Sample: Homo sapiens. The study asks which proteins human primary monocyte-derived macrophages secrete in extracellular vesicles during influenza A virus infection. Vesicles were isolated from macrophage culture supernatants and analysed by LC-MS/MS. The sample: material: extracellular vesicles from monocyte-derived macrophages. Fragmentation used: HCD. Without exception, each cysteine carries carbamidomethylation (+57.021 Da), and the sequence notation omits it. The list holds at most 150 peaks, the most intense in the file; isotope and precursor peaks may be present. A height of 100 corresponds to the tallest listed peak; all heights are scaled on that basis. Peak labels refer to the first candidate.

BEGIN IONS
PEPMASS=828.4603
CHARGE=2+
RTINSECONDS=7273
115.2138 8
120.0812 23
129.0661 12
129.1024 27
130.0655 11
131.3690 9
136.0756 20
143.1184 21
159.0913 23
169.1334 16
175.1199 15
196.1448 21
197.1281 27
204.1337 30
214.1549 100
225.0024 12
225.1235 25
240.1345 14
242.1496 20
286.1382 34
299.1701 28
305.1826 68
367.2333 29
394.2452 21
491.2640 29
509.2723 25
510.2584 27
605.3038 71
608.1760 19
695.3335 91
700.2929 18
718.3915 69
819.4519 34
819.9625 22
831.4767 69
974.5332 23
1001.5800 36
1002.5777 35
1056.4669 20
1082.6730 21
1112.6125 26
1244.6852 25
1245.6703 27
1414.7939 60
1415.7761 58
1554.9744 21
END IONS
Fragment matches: 204.1337 -> y2, 305.1826 -> y3, 491.2640 -> y4, 605.3038 -> y5, 718.3915 -> y6, 831.4767 -> y7, 1001.5800 -> y9, 1244.6852 -> y11, 1414.7939 -> y13, 242.1496 -> b2, 299.1701 -> b3, 1112.6125 -> y10-NH3, 225.1235 -> b2-NH3, 394.2452 -> b4-H2O, 509.2723 -> b5-H2O, 510.2584 -> b5-NH3, 695.3335 -> b7-NH3, 214.1549 -> a2, 819.4519 -> p-H2O 2+, 286.1382 -> internal GLD, 159.0913 -> W immonium, 1002.5777 -> y9 isotope
Interpretation: QLGLDQGILLNWTKG
Posterior probability: 99%
Precursor mass error: +1.1 ppm | Measured neutral mass: 1654.906 Da